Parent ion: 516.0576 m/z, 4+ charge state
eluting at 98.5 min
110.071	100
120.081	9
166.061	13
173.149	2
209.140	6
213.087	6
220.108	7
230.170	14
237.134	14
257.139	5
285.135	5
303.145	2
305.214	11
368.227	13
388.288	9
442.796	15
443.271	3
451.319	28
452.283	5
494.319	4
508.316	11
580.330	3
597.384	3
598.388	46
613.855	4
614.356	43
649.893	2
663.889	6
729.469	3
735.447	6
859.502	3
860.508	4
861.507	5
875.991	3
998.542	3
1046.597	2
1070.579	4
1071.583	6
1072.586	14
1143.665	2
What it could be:
1. [+304.2071]-FK[+304.2071]MPDVHFK[+304.2071] - 0.99
Modified residues: a TMTpro tag on the N-terminus, a TMTpro tag on K2 and a TMTpro tag on K9; Precursor mass error: -2.4 ppm; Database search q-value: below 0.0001
Labelled peaks:
m/z 110.071: immonium H
m/z 598.388: y2
m/z 614.356: b5^2+
m/z 451.319: y1
m/z 442.796: b2^2+
m/z 237.134: int(VH)
m/z 368.227: y3^2+
m/z 508.316: b3^2+
m/z 305.214: cleaved tag
m/z 120.081: immonium F
m/z 209.140: int(VH-CO)
m/z 663.889: b6^2+
m/z 213.087: int(PD)
m/z 735.447: y3
m/z 285.135: int(HF)
m/z 452.283: b1
m/z 257.139: int(HF-CO)
m/z 1046.597: y6

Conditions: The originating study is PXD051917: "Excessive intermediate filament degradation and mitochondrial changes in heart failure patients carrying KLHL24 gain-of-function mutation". The sample originates from Homo sapiens. Proteolysis was carried out with trypsin. Precursors were fragmented using HCD; instrument: Orbitrap Exploris 480.